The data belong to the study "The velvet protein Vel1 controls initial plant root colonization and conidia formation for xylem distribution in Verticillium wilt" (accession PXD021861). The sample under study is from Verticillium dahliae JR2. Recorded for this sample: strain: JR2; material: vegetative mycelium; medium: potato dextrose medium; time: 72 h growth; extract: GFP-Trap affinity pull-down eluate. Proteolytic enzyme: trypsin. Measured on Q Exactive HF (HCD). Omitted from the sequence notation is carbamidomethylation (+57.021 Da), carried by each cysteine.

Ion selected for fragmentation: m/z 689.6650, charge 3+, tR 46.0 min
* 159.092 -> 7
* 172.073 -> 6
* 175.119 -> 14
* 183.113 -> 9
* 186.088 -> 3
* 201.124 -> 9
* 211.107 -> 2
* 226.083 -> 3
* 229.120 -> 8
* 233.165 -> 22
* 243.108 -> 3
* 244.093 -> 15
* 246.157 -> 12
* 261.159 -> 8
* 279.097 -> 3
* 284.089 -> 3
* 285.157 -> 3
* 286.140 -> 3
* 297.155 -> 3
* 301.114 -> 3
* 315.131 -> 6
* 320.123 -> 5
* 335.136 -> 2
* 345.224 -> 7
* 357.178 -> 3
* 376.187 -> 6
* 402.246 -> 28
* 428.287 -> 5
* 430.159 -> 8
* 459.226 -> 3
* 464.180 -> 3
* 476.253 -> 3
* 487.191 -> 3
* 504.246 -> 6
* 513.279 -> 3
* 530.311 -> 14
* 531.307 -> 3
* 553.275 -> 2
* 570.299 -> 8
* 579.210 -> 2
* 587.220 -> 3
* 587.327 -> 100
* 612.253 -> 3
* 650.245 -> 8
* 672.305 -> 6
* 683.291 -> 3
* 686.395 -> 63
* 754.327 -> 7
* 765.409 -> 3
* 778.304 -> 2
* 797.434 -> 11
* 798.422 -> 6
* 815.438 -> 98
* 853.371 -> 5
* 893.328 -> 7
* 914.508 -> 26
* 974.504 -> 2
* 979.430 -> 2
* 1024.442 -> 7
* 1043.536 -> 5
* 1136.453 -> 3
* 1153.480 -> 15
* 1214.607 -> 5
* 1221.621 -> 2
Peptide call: LFDGAADYGNEVEVGQGVAR (secure)
Theoretical neutral mass: 2065.9705 Da
Matched intensity: 86%
Cleavages seen: 14 of 19
Species: Verticillium dahliae
Neutral mass: 2065.973 Da
Residues the ladder does not order: L1-F2, G4-A5, A6-Y8, G9-N10
Matched peaks:
- 172.073: int. GN
- 175.119: y1+
- 186.088: int. GQ
- 201.124: int. EV-CO
- 211.107: int. EV-H2O
- 226.083: int. NE-H2O
- 229.120: int. EV
- 233.165: a2+
- 243.108: int. GQG
- 244.093: int. NE
- 246.157: y2+
- 261.159: b2+
- 279.097: int. DY
- 285.157: int. VGQ
- 286.140: int. EVG
- 301.114: int. GNE
- 315.131: int. DGAA
- 320.123: int. FDG
- 335.136: int. YGN
- 345.224: y3+
- 376.187: b3+
- 402.246: y4+
- 464.180: int. YGNE
- 476.253: a5+
- 504.246: b5+
- 513.279: y5-NH3+
- 530.311: y5+
- 570.299: y6-NH3+
- 587.327: y6+
- 672.305: b7-H2O+
- 686.395: y7+
- 797.434: y8-H2O+
- 798.422: y8-NH3+
- 815.438: y8+
- 853.371: b8+
- 914.508: y9+
- 1024.442: b10+
- 1043.536: y10+
- 1136.453: b11-NH3+
- 1153.480: b11+
- 1214.607: y12+